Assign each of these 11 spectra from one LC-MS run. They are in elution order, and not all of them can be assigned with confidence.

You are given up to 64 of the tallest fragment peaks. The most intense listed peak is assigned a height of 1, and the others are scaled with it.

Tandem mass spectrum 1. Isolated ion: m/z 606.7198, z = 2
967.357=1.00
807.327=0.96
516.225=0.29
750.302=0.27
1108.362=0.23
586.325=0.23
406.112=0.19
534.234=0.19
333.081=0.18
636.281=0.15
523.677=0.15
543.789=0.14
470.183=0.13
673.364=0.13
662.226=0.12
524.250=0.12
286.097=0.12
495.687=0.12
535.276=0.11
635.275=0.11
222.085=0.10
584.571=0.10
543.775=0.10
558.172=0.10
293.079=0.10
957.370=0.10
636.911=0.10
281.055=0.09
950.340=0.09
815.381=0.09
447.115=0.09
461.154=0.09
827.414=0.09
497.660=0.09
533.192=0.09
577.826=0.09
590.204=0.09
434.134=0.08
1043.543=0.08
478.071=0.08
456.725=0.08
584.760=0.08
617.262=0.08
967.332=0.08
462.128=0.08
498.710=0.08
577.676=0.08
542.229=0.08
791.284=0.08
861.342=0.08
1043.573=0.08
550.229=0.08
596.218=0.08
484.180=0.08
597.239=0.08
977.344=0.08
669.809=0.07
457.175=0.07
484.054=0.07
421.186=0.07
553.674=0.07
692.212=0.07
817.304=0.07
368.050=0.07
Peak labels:
ion	m/z
y4	534.234
y5	635.275
y6	750.302
y7	807.327
y8	967.357
y8++	484.180
b3	406.112
y4-H2O	516.225
y5-H2O	617.262
y8-NH3	950.340
int(C(+57.02)GD)	333.081
Peptide: NMC(+57.02)GDTEEEK (0.80)

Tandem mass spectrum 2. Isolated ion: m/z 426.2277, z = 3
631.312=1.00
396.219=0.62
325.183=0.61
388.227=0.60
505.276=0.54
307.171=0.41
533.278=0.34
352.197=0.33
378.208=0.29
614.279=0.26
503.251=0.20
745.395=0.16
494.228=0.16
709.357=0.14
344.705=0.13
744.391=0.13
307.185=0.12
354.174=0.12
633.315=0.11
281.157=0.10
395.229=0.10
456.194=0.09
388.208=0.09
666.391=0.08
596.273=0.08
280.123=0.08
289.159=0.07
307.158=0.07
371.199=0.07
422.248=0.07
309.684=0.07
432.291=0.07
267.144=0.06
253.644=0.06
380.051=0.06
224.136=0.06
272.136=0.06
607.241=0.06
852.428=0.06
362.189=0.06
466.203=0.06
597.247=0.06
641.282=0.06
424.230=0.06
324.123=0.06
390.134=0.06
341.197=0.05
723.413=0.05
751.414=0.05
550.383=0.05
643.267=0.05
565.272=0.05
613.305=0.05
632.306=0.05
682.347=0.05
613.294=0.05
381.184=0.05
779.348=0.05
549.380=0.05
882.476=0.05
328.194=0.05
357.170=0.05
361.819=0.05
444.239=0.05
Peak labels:
ion	m/z
y2	289.159
y3	388.227
y4	503.251
y5	631.312
y6	744.391
b3	325.183
b4	396.219
b5	533.278
b5++	267.144
y2-NH3	272.136
y3-NH3	371.199
y5-H2O	613.305
y5-NH3	614.279
y5-H2O++	307.158
b2-H2O	224.136
b3-H2O	307.171
b4-H2O	378.208
int(LQD)	357.170
int(HLQD)	494.228
Peptide: QLT(-18.01)AHLQDVNR (0.85)

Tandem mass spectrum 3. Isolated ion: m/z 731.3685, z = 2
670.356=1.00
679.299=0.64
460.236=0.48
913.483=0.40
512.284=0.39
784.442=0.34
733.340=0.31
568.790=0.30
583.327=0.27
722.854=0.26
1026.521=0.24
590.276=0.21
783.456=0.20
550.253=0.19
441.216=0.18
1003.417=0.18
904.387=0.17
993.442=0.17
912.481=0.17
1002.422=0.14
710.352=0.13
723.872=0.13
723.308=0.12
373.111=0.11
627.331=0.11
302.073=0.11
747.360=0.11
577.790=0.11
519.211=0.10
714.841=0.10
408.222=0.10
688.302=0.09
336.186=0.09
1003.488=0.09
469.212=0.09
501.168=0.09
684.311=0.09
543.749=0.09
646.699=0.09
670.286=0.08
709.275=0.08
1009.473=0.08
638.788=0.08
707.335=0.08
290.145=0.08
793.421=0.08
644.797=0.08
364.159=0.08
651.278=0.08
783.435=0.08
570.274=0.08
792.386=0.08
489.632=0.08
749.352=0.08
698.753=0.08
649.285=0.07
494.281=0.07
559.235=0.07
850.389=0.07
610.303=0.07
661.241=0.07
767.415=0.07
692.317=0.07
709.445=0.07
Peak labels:
ion	m/z
y4	512.284
y5	583.327
y6	670.356
y7	783.456
y8	912.481
y9	1026.521
y10++	577.790
y11++	627.331
b5	550.253
b6	679.299
b7	792.386
y4-H2O	494.281
y10-H2O++	568.790
b3-H2O	290.145
parent-NH3++	722.854
Peptide: (-18.01)-EPVQNEISATHVR (0.70)

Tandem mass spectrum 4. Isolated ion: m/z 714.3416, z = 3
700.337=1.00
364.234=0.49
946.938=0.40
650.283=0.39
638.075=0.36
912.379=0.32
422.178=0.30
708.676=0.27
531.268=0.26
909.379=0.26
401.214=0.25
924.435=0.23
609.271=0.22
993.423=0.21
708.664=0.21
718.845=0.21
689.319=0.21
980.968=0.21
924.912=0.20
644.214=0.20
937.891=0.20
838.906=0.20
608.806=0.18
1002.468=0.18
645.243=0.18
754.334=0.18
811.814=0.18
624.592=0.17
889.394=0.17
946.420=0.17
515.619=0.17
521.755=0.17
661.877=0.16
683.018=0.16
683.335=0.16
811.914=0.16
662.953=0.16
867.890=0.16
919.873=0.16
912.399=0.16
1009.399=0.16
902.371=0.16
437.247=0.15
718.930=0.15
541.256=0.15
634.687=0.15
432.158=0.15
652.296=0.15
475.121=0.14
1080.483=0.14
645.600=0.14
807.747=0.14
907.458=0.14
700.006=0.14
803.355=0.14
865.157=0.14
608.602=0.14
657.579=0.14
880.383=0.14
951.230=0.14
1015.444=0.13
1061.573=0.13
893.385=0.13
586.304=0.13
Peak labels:
ion	m/z
y3	422.178
y5	650.283
y7	909.379
y8	1080.483
y9++	609.271
y14++	889.394
y16++	1002.468
b3	364.234
b9++	531.268
y14-H2O++	880.383
b8-NH3	907.458
parent-NH3+++	708.676
Peptide: HLITTQTEHK(+43.01)C(+57.02)VLDSC(+57.02)R (0.40)

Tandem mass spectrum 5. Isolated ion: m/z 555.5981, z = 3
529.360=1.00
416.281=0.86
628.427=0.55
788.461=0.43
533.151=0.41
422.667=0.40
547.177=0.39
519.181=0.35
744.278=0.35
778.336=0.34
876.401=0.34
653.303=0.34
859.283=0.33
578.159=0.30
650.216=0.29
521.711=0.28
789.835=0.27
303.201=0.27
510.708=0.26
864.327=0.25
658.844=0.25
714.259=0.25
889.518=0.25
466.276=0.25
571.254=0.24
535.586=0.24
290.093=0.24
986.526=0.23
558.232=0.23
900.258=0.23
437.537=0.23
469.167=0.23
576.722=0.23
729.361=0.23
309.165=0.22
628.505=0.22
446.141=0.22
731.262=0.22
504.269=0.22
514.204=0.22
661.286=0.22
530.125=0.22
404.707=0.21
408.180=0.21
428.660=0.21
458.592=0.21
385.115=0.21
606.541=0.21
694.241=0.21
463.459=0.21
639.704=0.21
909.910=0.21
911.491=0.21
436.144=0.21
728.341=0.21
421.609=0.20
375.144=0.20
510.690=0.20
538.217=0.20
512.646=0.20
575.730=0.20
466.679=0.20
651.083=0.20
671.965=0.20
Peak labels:
ion	m/z
y3	303.201
y4	416.281
y5	529.360
y6	628.427
y7	788.461
y8	889.518
y9	986.526
y12++	658.844
b4	436.144
b9++	519.181
b5-H2O	533.151
int(SSD)	290.093
Peptide: TC(+57.02)SSDKD(-18.01)TC(+57.02)VLLVGK (0.40) / TC(+57.02)SSDKDT(-18.01)C(+57.02)VLLVGK (0.15) / TC(+57.02)SSD(-18.01)KDTC(+57.02)VLLVGK (0.15) / TC(+57.02)SS(-18.01)DKDTC(+57.02)VLLVGK (0.10)
These differ only in where the modification sits.

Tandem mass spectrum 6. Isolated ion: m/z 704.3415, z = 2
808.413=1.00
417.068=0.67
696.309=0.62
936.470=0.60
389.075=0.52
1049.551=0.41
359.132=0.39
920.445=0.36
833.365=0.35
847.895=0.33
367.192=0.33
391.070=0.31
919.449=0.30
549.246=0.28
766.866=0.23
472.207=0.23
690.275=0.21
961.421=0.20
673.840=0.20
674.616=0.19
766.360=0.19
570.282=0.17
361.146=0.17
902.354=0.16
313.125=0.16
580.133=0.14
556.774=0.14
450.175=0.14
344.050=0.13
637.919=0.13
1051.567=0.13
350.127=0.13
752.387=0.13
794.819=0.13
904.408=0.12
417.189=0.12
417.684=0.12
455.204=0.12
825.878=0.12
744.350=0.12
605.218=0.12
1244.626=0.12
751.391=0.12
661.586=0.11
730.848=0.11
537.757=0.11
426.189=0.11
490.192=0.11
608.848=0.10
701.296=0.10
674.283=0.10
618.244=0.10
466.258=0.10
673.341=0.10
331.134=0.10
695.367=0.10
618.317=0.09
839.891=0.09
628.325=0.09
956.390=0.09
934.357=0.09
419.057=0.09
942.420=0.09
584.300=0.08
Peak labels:
ion	m/z
y3	367.192
y4	466.258
y7	751.391
y8	808.413
y9	936.470
y10	1049.551
y11++	618.317
b3	359.132
b9	942.420
y9-NH3	919.449
b7-H2O	696.309
a3	331.134
Peptide: N(+0.98)GWIQGGDIVYGK (0.98)

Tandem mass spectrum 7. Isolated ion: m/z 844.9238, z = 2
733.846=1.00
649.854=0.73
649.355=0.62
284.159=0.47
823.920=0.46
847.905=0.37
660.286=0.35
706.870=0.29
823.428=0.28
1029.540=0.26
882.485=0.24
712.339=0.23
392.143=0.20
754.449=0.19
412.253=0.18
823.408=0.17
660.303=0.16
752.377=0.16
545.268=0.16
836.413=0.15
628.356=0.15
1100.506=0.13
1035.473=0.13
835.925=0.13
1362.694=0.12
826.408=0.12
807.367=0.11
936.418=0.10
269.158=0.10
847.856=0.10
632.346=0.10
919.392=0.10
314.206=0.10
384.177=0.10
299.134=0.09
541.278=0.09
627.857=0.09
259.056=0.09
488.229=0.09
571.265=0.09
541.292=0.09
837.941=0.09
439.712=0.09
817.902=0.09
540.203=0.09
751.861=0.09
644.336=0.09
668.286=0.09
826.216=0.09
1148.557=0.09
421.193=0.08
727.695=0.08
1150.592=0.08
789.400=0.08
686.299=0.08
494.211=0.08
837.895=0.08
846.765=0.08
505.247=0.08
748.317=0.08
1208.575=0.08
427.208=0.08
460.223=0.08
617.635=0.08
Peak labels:
ion	m/z
y3	284.159
y4	412.253
y5	541.292
y8	882.485
y11++	649.355
y12++	706.870
b3	392.143
b5	660.303
b6	807.367
b7	936.418
b8	1035.473
b9	1148.557
b7-NH3	919.392
parent-H2O++	835.925
parent-NH3++	836.413
int(PK(+43.01)FE)	545.268
int(PK(+43.01)FEV)	644.336
y11++ M+1	649.854
Peptide: FEDPK(+43.01)FEVIEKPPA (0.90)

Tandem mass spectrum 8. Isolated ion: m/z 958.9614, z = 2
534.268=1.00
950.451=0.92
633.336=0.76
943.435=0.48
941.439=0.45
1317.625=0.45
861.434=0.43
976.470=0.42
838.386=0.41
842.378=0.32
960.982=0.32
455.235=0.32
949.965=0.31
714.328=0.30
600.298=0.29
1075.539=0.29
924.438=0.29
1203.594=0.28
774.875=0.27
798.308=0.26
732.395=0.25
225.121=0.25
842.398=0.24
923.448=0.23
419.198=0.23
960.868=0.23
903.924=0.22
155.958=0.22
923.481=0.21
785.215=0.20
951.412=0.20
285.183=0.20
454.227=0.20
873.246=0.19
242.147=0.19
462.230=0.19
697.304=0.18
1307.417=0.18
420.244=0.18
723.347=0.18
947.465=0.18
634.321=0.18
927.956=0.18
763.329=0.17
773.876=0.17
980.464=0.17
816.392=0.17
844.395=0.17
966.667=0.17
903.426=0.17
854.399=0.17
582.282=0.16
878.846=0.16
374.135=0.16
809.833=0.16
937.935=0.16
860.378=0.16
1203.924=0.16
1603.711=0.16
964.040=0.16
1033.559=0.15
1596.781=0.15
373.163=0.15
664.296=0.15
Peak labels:
ion	m/z
y4	534.268
y5	633.336
y6	732.395
y7	861.434
y8	976.470
y9	1075.539
y10	1203.594
y11	1317.625
y12++	723.347
y13++	773.876
y14++	838.386
b2	242.147
b5	600.298
b6	714.328
b7	842.398
b2-NH3	225.121
b4-H2O	454.227
b5-H2O	582.282
b6-NH3	697.304
b8-H2O	923.448
b8-NH3	924.438
parent-H2O++	949.965
parent-NH3++	950.451
Peptide: LQQ(+0.98)TQNQVDEVVDIMR (0.90) / LQQTQ(+0.98)NQVDEVVDIMR (0.05)
These differ only in where the modification sits.

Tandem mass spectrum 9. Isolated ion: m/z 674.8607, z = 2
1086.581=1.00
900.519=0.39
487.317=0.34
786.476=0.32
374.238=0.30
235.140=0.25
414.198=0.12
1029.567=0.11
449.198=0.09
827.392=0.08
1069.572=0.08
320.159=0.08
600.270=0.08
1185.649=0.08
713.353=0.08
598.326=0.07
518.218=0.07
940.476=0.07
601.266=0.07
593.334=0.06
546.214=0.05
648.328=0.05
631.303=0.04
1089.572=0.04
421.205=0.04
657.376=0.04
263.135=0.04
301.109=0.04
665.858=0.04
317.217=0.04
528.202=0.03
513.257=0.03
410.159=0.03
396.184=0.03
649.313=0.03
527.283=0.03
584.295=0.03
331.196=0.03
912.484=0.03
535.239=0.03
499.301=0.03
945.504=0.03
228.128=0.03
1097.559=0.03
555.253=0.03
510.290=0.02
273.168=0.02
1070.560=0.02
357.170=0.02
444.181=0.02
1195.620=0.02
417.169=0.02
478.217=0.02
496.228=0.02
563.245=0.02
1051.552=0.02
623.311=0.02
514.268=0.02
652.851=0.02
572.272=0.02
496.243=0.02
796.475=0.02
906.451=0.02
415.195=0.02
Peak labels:
ion	m/z
y3	317.217
y4	374.238
y5	487.317
y7	786.476
y8	900.519
y9	1029.567
y10	1086.581
y11	1185.649
y11++	593.334
b2	263.135
b3	320.159
b4	449.198
b5	563.245
y10-NH3	1069.572
b5-NH3	546.214
a2	235.140
a4	421.205
parent-H2O++	665.858
int(GEN)	301.109
Peptide: YVGENIWLGGIK (0.99)

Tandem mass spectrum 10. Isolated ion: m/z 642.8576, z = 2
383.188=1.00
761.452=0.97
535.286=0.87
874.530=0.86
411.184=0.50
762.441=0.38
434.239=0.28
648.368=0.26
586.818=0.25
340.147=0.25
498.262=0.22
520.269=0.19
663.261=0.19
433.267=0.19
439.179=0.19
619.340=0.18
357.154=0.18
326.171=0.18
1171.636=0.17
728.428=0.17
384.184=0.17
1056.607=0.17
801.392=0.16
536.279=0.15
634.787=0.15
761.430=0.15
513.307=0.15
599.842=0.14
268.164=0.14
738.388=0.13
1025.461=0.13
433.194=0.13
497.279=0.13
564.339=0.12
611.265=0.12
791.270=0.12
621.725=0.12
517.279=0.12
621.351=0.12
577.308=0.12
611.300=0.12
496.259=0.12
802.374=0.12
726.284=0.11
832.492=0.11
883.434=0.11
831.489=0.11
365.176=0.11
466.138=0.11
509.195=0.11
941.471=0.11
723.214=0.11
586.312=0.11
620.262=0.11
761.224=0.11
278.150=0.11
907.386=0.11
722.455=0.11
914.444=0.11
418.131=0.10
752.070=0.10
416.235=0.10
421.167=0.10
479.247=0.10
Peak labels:
ion	m/z
y3	434.239
y4	535.286
y5	648.368
y6	761.452
y7	874.530
y9	1056.607
y10	1171.636
y10++	586.312
b3	340.147
b4	411.184
y3-H2O	416.235
y4-H2O	517.279
y10-H2O++	577.308
b6-H2O	619.340
a4	383.188
Peptide: IDE(-18.01)AILITWTK (0.60) / ID(-18.01)EAILITWTK (0.30)
These differ only in where the modification sits.

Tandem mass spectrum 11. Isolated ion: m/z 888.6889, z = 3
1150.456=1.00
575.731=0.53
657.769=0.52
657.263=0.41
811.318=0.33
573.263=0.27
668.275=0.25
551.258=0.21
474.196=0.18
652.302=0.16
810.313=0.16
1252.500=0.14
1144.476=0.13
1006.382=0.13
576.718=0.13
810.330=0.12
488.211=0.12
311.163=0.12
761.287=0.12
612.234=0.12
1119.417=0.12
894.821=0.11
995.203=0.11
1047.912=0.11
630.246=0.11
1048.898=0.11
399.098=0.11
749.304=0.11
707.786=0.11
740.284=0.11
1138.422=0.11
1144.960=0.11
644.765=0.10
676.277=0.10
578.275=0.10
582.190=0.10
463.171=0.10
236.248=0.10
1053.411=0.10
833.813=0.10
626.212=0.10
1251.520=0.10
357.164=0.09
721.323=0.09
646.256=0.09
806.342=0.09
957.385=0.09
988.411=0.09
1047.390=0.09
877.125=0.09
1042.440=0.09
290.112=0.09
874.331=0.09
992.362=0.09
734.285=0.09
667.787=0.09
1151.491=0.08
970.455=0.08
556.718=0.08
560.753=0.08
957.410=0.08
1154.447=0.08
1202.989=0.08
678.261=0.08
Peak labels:
ion	m/z
y6	810.330
y8	1053.411
y9	1150.456
y9++	575.731
y10++	657.263
y11++	707.786
y19++	1144.476
b4	474.196
b5	573.263
b9	1006.382
y16-H2O++	957.410
b8-NH3	874.331
b10-H2O	1119.417
int(PVC(+57.02)GTD)	630.246
y10++ M+1	657.769
Peptide: DFNPVC(+57.02)GTDMITYPNEC(+57.02)T(-18.01)LC(+57.02)M(+15.99)K (0.25)

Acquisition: The digestion used trypsin. The instrument was timsTOF Pro.